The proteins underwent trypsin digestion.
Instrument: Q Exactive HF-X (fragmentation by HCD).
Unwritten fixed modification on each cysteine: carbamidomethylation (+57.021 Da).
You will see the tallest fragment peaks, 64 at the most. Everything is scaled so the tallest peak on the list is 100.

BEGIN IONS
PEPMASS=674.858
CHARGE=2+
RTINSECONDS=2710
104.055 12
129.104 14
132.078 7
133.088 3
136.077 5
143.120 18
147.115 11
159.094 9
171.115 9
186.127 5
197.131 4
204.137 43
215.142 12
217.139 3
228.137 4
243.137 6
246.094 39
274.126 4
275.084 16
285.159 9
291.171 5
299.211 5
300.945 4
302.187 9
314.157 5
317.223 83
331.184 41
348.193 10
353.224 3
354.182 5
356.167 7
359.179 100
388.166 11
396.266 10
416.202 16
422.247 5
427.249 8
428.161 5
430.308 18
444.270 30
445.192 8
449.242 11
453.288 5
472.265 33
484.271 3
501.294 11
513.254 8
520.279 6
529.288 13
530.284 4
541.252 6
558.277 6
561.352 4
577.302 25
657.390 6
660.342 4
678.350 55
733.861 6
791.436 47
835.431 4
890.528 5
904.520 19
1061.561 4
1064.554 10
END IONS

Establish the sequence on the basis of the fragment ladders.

For the precursor at m/z 674.858 in charge state 2+, the neutral mass is 1347.701 Da.

y ions in order from the C-terminus, measured from water plus a proton (19.018):
y1 147.115: +128.097 = K
y2 204.137: +57.022 = G
y3 291.171: +87.034 = S
y4 348.193: +57.022 = G
y5 449.242: +101.049 = T
y6 520.279: +71.037 = A
y7 577.302: +57.023 = G
y8 678.350: +101.048 = T
y9 791.436: +113.086 = L/I
y10 904.520: +113.084 = L/I
y11 1064.554: +160.034 = C(+57.02)
Delta mass, final y ion to intact peptide (MH+): 284.15 = possibly Q + R (order not shown)

b fragments, read from the N-terminus, starting with one proton (1.007):
b2 171.115: +170.108 = possibly A + V, or G + L/I (order not shown)
b3 285.159: +114.044 = N
b4 445.192: +160.033 = C(+57.02)
b5 558.277: +113.085 = L/I

The steps fix <gap 170.108>NCLLTGATGSGK, where a mass stands for residues that they leave open. L stands for leucine or isoleucine, which have the same mass.

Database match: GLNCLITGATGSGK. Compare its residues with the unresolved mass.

GL weighs 170.106, for the gap of 170.108.
Peptide mass: 1347.682 Da (calculated).

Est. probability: 99%
Peak identities:
| m/z | ion |
|---|---|
| 129.104 | y1-H2O |
| 143.120 | a2 |
| 147.115 | y1 |
| 171.115 | b2 |
| 186.127 | y2-H2O |
| 204.137 | y2 |
| 285.159 | b3 |
| 291.171 | y3 |
| 348.193 | y4 |
| 428.161 | b4-NH3 |
| 445.192 | b4 |
| 449.242 | y5 |
| 520.279 | y6 |
| 530.284 | a5 |
| 541.252 | b5-NH3 |
| 558.277 | b5 |
| 577.302 | y7 |
| 660.342 | y8-H2O |
| 678.350 | y8 |
| 791.436 | y9 |
| 904.520 | y10 |
| 1064.554 | y11 |